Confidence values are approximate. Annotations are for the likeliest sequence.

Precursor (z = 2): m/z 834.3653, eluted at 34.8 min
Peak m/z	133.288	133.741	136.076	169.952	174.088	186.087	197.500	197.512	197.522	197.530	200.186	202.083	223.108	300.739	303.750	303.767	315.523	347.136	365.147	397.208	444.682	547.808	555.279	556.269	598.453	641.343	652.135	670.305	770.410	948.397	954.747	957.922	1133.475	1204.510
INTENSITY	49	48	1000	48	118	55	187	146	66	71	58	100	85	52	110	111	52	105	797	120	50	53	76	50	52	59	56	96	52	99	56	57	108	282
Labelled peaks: y3 = 397.208 | y5 = 555.279 | y6 = 670.305 | y8 = 948.397 | y10 = 1133.475 | y11 = 1204.510 | b2 = 202.083 | b3 = 365.147 | b3-H2O = 347.136 | a2 = 174.088 | int GQ = 186.087 | Y immonium = 136.076
Putative IDs:
* NSYVAGQYDDSASYK: 99%
Mods: none
Calculated monoisotopic mass: 1666.7111 Da
Mass error: +3.0 ppm
Backbone bonds with an ion: 8 of 14
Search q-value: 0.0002
Source protein: Glucose-6-phosphate 1-dehydrogenase (G6PD, F7DMG5)
Taxon: Equus caballus
Order not fixed by the main ion series: N1-S2, G6-Q7, Y8-D9, S11-A12, S13-K15

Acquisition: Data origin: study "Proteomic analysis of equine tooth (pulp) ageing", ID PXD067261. Sample source (organism): Equus caballus. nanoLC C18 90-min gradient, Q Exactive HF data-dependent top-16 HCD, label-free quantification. Proteins were digested with trypsin. The data come from Q Exactive HF.